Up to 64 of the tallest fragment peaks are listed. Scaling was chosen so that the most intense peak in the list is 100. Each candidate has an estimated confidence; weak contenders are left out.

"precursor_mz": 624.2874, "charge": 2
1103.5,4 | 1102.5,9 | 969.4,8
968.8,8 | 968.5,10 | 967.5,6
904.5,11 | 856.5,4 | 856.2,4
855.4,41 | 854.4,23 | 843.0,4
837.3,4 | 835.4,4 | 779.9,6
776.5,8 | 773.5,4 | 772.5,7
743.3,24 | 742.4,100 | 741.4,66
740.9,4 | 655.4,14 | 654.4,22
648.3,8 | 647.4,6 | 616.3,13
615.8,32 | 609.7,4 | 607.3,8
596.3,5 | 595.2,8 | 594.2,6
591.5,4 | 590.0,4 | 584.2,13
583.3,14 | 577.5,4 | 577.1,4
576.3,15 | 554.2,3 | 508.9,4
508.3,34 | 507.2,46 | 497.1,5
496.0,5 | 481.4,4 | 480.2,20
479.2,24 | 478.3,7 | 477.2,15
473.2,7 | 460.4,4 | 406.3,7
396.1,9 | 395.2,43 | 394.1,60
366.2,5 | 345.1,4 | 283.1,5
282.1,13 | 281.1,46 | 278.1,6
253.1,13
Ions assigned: {"a2": 253.1, "b2": 281.1, "a3": 366.2, "b3": 394.1, "a4 or y4-NH3": 479.2, "b4": 507.2, "b5-H2O": 576.3, "b5-H2O+i": 577.1, "y5": 583.3, "b5": 594.2, "b6-H2O": 647.4, "y6": 654.4, "y7": 741.4, "y8-NH3": 837.3, "y8": 854.4, "y9": 967.5, "b9-H2O": 968.5}
Candidate: C[Pyro-carbamidomethyl]HLISASSFDK
Reliability: 75%
Runners-up: nothing close

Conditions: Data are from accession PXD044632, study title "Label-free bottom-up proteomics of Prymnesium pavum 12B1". Taxonomy: Prymnesium parvum. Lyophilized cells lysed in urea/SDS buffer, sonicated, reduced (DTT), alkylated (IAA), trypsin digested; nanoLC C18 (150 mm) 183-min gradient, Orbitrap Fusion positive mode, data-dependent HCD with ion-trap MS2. The sample: strain: 12B1; material: lyophilized cell pellet; extract: tryptic peptides (urea/SDS lysate). enzyme=trypsin. How were the spectra acquired? On Orbitrap Fusion, using CID. Low-resolution MS/MS; allow 0.5 m/z on fragment masses.